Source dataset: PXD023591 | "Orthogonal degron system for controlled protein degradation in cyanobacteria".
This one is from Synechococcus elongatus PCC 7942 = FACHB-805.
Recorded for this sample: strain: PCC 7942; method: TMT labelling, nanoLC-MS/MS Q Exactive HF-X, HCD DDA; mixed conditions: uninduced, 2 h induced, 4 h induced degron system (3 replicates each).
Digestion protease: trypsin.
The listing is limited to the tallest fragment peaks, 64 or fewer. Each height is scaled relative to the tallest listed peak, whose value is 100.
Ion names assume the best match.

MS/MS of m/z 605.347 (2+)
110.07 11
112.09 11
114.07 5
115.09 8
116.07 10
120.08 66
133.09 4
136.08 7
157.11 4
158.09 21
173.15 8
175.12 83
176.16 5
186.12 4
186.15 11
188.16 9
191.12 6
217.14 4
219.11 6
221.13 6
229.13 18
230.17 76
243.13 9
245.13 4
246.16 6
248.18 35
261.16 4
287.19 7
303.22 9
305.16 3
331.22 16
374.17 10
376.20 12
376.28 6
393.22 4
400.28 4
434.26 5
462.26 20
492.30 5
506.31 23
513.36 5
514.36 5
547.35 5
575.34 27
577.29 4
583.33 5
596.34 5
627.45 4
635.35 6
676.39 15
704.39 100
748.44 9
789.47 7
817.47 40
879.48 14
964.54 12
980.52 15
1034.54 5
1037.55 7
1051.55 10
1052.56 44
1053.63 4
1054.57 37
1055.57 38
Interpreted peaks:
175.12,y(1) +R
246.16,y(2) +A
393.22,y(3) +F
506.31,y(4) +I
635.35,y(5) +E
748.44,y(6) +L
879.48,y(7) +M
331.22,b(1) +(tmt)-T
462.26,b(2) +M
575.34,b(3) +L
704.39,b(4) +E
817.47,b(5) +I
964.54,b(6) +F
157.11,y(1)-H2O
158.09,y(1)-NH3
229.13,y(2)-NH3
376.20,y(3)-NH3
303.22,a(1)
434.26,a(2)
547.35,a(3)
676.39,a(4)
789.47,a(5)
596.34,precursor-H2O++
191.12,int FA-CO
217.14,int ML-CO
219.11,int FA
243.13,int LE
245.13,int ML
261.16,int IF
374.17,int MLE
112.09,Imm-R-NH3
120.08,Imm-F
230.17,intact tag
Likeliest peptide: (tmt)-TMLEIFAR
How sure: almost certain
Modifications: a TMT 6/10/11-plex tag on the N-terminus; Formula: C52[13C]4H93N12[15N]O14S; Explained intensity: 66%; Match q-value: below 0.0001; Neutral mass: 1208.679 Da; Order taken from the database: none